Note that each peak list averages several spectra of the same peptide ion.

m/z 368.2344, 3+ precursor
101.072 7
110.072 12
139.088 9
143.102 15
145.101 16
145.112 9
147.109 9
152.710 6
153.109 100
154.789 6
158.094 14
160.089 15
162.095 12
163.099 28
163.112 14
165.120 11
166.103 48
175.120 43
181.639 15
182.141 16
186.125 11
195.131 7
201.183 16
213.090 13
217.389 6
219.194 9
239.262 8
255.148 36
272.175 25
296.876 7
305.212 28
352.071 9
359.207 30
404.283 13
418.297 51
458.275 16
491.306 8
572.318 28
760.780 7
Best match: [+304.2054]-ILNVSPR
How sure: very strong
Not ruled out: none found
PTMs: an iTRAQ 8-plex tag on the N-terminus; Chemical formula: C42[13C]7H87N14[15N]O13; Calculated monoisotopic mass: 1101.6813 Da; Explained intensity: 37%; Cleavages seen: 6 of 6; Protein: Probable phosphatase YcdX (ycdX, P75914); Organism: Escherichia coli; Residues whose order the peaks leave open: none
Fragment assignments: y1-NH3 = 158.094 | y1 = 175.120 | y2-NH3 = 255.148 | y2 = 272.175 | whole tag = 305.212 | y3 = 359.207 | b1 = 418.297 | y4 = 458.275 | y5 = 572.318

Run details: The origin of the sample is Escherichia coli. How were the ions fragmented? By HCD.